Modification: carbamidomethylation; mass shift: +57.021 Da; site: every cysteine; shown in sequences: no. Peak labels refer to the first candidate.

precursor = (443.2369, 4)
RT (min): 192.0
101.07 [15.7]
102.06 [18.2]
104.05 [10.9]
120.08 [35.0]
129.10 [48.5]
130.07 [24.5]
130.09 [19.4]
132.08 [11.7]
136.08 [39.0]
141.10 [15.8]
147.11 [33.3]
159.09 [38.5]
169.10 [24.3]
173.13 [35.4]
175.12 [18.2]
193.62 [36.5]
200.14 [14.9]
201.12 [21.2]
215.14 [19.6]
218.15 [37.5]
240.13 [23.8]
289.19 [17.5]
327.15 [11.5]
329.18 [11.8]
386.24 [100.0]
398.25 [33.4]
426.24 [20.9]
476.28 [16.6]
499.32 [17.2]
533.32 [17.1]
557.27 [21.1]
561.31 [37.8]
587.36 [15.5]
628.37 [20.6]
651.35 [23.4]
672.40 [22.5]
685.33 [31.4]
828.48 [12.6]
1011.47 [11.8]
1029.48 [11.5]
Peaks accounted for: y1 +K 147.11; y2 +A 218.15; y3 +A 289.19; y4 +P 386.24; y4^2 193.62; y5 +L 499.32; y6 +E 628.37; y8 +SL 828.48; b2 +KA 200.14; b3 +E 329.18; b4 +P 426.24; b5 +M 557.27; b6 +Q 685.33; b9 +WAS 1029.48; y1-H2O 129.10; y1-NH3 130.09; y2-NH3 201.12; b9-H2O 1011.47; int PA-CO 141.10; int PA 169.10; int PAA 240.13; immonium Q 101.07; immonium E 102.06; immonium M 104.05; immonium W 159.09
Proposed peptide: KAEPMQWASLELPAAK
Assignment confidence: 99%
Mods: none; Molecular formula: C80H128N20O23S; Species: Homo sapiens; Neutral mass: 1768.918 Da

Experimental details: The sample was sourced from Homo sapiens. Proteins were cut into peptides with trypsin. Fragmentation was carried out by HCD.